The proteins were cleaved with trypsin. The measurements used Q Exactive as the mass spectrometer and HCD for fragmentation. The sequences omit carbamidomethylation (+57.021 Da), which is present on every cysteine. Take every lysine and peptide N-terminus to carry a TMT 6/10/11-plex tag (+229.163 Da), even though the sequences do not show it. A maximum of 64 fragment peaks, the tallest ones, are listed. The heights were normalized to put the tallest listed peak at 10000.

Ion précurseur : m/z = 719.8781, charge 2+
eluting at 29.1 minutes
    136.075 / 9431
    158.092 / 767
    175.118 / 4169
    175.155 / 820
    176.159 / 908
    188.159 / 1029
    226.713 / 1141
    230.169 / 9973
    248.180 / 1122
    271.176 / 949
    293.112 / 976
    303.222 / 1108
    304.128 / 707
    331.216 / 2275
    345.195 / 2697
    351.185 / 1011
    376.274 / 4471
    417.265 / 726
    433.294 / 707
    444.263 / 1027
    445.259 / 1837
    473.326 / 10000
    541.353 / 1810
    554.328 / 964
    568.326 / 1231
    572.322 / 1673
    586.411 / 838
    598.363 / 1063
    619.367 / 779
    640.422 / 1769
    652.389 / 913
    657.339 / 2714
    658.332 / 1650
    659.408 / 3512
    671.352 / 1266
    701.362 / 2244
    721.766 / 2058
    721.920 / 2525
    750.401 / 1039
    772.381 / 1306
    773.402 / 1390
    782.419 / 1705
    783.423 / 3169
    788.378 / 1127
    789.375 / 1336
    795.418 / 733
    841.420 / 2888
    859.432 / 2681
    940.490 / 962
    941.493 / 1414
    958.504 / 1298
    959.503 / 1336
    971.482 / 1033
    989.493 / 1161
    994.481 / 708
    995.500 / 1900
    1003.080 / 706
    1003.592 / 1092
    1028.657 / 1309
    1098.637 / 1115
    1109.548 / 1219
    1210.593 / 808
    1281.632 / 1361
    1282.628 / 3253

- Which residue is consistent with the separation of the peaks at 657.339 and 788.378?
  The gap equals 131.039 and corresponds to methionine (M), which has a residue mass of 131.040.

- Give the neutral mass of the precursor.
  Taking the proton mass 1.00728 off the m/z and then multiplying by 2 gives 1437.742 Da.

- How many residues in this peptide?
  10 residues.

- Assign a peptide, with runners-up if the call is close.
  TNPDMLSYLR
Conf.: 99%

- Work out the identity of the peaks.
  - 175.118: y_1
- 782.419: y_6
- 331.216: b_1
- 445.259: b_2
- 657.339: b_4
- 788.378: b_5
- 158.092: y_1-NH3
- 271.176: y_2-NH3
- 303.222: a_1
- 417.265: a_2
- 136.075: imm Y
- 230.169: tag ion
- 658.332: b_4 isotope